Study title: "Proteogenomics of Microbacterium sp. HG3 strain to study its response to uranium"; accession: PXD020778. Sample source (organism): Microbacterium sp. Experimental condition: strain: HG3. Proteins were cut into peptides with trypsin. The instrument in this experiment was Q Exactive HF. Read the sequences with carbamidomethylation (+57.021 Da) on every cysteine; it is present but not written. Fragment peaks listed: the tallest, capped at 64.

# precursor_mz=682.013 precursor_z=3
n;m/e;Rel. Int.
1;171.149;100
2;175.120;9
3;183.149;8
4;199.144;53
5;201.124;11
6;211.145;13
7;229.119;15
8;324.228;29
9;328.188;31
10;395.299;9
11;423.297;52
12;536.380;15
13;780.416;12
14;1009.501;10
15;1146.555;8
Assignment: VVEVAPGM(ox)VHTEEFTLNR (confidence 0.90)
Modifications: oxidation on M8; Chemical formula: C89H142N24O29S; Backbone bonds with an ion: 5 of 17; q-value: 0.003; Order not shown by the fragments: V4-V9, T11-N17
What each peak is: a2 (171.149) | b2 (199.144) | b3 (328.188) | internal-VE (229.119) | internal-VE-CO (201.124) | y8 (1009.501) | y1 (175.120) | y9 (1146.555)